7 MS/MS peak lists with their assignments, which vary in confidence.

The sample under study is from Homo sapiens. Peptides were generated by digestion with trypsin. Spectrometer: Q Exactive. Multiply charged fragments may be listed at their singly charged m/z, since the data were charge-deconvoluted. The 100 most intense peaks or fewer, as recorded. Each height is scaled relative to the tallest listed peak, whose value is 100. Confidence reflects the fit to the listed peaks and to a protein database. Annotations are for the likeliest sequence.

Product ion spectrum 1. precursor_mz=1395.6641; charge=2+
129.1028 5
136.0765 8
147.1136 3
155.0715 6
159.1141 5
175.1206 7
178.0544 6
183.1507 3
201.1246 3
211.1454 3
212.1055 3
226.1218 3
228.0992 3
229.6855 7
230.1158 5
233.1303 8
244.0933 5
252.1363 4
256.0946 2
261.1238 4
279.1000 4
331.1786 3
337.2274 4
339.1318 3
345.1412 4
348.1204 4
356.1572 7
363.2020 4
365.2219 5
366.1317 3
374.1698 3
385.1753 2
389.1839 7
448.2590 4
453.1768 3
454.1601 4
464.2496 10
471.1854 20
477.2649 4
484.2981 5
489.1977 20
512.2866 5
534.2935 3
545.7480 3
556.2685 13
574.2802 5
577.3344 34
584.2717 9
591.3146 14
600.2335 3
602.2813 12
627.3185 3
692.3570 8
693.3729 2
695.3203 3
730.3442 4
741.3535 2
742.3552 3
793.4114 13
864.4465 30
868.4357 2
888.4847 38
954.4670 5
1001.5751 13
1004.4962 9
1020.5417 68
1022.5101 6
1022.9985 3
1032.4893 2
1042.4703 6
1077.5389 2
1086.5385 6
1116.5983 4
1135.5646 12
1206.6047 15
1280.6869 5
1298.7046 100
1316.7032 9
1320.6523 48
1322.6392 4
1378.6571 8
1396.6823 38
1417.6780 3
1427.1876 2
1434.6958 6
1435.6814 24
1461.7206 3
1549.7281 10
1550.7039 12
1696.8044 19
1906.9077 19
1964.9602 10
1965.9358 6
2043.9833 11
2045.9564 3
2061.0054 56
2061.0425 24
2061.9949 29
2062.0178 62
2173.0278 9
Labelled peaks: 175.1206: y1+; 363.2020: y3+; 464.2496: y4+; 577.3344: y5+; 692.3570: y6+; 793.4114: y7+; 864.4465: y8+; 1020.5417: y10+; 1135.5646: y11+; 1206.6047: y12+; 1320.6523: y13+; 1435.6814: y14+; 1549.7281: y15+; 1696.8044: y16+; 1906.9077: y18+; 2061.0054: y20+; 374.1698: b4+; 489.1977: b5+; 602.2813: b6+; 730.3442: b7+; 1417.6780: y14-H2O+; 2043.9833: y20-NH3+; 228.0992: b3-H2O+; 356.1572: b4-H2O+; 471.1854: b5-H2O+; 584.2717: b6-H2O+; 1077.5389: b11-NH3+; 183.1507: internal PL-CO; 211.1454: internal PL; 212.1055: internal TQ-H2O; 226.1218: internal QP; 230.1158: internal TQ; 244.0933: internal QD; 252.1363: internal PGP; 345.1412: internal TQD; 365.2219: internal PGPL; 2061.9949: y20+ isotope; 2062.0178: y20+ isotope
What it could be:
1. SGTQDIQPGPLFNN[Deamidated]NADGVATDITSTR: 80%
2. SGTQDIQPGPLFN[Deamidated]NNADGVATDITSTR: 15%

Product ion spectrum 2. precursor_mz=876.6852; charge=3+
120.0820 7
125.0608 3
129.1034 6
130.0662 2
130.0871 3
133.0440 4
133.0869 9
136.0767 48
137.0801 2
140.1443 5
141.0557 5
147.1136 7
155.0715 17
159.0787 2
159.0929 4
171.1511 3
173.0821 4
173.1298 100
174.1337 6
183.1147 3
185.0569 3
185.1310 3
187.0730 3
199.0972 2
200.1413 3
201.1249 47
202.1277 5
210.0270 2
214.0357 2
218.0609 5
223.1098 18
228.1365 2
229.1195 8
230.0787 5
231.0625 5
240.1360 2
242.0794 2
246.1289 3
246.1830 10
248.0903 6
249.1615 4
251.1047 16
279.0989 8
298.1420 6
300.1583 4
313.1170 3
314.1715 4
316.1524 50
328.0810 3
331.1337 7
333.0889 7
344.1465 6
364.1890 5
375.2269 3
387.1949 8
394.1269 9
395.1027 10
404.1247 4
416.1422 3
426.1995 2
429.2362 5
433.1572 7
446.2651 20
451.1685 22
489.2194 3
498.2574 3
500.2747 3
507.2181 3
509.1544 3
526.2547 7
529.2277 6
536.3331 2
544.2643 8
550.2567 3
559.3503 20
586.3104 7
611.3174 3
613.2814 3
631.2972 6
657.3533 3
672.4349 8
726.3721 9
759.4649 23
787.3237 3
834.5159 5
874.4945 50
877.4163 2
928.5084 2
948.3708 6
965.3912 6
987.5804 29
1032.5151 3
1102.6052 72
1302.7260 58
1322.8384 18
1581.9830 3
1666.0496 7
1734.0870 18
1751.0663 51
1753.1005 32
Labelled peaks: 248.0903: y2+; 251.1047: b2+; 364.1890: b3+; 550.2567: b5+; 965.3912: b9+; 230.0787: y2-H2O+; 231.0625: y2-NH3+; 509.1544: y4-NH3+; 948.3708: b9-NH3+; 223.1098: a2+; 133.0440: imm C(cam); 136.0767: imm Y; 137.0801: imm Y isotope
What it could be:
1. SYLADNDGEIYDDIADGC[Carbamidomethyl]IYDND as its M+2 isotope: 45%

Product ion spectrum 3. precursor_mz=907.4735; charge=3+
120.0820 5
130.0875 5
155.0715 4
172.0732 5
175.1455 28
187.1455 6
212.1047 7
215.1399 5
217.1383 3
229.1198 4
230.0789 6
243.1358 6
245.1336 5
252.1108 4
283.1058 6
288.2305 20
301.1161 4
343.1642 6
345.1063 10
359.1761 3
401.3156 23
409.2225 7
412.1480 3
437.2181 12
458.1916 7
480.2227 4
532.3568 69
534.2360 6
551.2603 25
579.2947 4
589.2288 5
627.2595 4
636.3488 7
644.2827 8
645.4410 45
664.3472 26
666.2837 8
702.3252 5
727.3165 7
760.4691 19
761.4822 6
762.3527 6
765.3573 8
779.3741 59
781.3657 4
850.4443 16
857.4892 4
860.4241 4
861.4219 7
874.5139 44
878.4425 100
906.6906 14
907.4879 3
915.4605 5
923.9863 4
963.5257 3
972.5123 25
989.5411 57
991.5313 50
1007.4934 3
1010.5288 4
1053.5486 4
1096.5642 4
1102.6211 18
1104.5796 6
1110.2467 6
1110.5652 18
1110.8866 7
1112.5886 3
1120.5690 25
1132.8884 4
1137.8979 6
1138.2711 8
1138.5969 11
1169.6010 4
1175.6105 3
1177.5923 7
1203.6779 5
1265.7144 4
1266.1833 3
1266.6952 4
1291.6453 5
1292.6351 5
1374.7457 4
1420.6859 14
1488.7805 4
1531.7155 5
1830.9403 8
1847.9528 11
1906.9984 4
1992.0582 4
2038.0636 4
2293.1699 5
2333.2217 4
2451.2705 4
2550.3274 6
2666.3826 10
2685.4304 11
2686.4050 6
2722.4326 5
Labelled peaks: -
What it could be: not identified

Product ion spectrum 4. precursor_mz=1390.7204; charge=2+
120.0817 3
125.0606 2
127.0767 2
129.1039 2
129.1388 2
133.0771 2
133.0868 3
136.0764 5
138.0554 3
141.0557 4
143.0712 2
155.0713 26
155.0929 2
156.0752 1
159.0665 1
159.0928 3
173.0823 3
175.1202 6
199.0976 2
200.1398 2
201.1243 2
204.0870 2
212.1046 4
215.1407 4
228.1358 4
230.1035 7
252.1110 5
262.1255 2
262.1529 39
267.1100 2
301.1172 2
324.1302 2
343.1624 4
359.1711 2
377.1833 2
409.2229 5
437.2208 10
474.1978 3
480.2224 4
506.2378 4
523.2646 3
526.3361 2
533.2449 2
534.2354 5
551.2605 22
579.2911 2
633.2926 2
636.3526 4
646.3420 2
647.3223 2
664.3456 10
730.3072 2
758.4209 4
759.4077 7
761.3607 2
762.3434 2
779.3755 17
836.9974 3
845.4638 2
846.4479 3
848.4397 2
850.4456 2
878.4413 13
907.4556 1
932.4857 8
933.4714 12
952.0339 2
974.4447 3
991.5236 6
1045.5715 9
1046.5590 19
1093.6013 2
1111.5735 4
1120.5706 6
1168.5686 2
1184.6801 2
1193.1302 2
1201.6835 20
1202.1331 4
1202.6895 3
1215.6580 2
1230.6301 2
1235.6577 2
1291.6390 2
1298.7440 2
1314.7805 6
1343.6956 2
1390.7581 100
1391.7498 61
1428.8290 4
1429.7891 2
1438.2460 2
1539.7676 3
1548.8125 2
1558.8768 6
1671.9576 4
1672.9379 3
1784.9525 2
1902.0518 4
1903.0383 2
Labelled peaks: 175.1202: y1+; 262.1529: y2+; 878.4413: y7+; 991.5236: y8+; 1120.5706: y9+; 759.4077: b7-H2O+; 129.1039: a2+; 136.0764: imm Y
What it could be:
1. GVPLHC[Carbamidomethyl]LHGLRGIYSQ[Deamidated]LETLIC[Carbamidomethyl]SR: 25%
2. GVPLHC[Carbamidomethyl]LHGLRGIYSQLETLIC[Carbamidomethyl]SR as its M+1 isotope: 5%

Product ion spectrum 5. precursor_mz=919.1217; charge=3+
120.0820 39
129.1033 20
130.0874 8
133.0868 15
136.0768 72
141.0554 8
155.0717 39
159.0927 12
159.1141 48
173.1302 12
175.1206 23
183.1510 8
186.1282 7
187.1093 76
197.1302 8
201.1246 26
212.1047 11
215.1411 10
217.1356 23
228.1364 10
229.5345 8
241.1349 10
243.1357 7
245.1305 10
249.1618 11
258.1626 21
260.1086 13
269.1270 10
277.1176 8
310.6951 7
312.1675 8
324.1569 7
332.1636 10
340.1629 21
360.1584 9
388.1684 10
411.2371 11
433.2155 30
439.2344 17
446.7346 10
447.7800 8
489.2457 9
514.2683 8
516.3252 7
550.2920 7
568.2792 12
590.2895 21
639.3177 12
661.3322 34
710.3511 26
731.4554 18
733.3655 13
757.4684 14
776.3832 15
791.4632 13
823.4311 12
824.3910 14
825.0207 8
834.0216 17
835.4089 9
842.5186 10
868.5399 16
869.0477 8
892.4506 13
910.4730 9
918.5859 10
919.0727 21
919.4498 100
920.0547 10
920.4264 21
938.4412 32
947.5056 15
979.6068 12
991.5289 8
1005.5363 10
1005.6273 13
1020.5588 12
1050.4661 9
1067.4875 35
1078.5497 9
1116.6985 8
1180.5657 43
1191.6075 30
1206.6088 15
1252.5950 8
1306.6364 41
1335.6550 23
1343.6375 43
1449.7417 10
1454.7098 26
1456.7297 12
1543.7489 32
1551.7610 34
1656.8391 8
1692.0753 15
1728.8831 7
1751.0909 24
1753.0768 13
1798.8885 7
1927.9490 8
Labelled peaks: -
What it could be: none found

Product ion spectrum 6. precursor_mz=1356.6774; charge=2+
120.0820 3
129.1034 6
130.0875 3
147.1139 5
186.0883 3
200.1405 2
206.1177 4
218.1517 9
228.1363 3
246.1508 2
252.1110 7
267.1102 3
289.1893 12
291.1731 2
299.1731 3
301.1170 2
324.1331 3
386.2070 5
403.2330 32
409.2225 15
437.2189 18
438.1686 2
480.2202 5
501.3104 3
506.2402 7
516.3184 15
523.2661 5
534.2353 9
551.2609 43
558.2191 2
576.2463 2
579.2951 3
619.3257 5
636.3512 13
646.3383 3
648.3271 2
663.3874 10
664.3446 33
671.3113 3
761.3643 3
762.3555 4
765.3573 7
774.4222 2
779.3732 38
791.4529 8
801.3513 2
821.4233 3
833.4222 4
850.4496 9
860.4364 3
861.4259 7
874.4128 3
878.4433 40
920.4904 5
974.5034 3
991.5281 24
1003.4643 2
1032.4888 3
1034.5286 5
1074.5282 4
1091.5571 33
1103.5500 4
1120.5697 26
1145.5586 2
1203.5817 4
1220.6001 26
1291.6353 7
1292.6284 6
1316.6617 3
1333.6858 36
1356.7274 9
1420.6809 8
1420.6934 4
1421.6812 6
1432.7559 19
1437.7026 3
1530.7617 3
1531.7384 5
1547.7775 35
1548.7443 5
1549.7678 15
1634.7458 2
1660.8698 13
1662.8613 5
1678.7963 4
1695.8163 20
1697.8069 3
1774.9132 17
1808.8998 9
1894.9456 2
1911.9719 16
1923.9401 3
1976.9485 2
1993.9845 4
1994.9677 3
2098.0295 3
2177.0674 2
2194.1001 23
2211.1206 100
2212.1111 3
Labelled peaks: 147.1139: y1+; 1662.8613: y14+; 228.1363: b2+; 551.2609: b5+; 779.3732: b7+; 129.1034: y1-H2O+; 130.0875: y1-NH3+; 534.2353: b5-NH3+; 761.3643: b7-H2O+; 1032.4888: b9-NH3+; 200.1405: a2+; 523.2661: a5+
What it could be:
1. INHEGEVNRARYMPQNPC[Carbamidomethyl]IIATK as its M+1 isotope: 60%

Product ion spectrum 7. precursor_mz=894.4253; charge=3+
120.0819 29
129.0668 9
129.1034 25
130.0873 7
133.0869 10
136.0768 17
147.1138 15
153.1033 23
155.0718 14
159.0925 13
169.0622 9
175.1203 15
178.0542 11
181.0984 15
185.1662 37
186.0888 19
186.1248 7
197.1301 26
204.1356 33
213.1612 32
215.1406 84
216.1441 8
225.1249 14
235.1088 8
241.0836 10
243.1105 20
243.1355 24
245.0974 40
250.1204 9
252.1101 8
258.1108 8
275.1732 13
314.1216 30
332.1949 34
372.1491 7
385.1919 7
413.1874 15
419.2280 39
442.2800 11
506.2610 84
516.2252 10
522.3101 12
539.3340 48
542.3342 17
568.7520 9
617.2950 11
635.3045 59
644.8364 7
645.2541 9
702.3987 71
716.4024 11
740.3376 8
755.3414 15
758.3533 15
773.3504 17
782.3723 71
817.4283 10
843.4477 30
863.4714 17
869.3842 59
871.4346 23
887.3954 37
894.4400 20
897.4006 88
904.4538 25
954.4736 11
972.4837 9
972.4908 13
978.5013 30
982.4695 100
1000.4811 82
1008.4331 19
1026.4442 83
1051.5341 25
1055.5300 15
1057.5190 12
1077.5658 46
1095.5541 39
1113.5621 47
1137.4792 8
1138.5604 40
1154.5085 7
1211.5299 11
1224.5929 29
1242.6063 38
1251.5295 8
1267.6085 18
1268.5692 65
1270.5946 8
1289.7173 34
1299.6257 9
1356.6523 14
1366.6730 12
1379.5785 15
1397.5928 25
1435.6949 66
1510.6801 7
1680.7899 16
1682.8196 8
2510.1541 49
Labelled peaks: 175.1203: y1+; 442.2800: y4+; 539.3340: y5+; 702.3987: y6+; 817.4283: y7+; 904.4538: y8+; 1051.5341: y9+; 1138.5604: y10+; 1267.6085: y11+; 1366.6730: y12+; 522.3101: y5-NH3+; 755.3414: y13-NH3++; 869.3842: y15-NH3++; 894.4400: prec+++; 120.0819: imm F; 136.0768: imm Y
What it could be:
1. AIVDM[Oxidation]VPGKPMC[Carbamidomethyl]VESFSDYPPLGR: 35%
2. AIVDMVPGKPM[Oxidation]C[Carbamidomethyl]VESFSDYPPLGR: 30%
3. AIVDMVP[Oxidation]GKPMC[Carbamidomethyl]VESFSDYPPLGR: 20%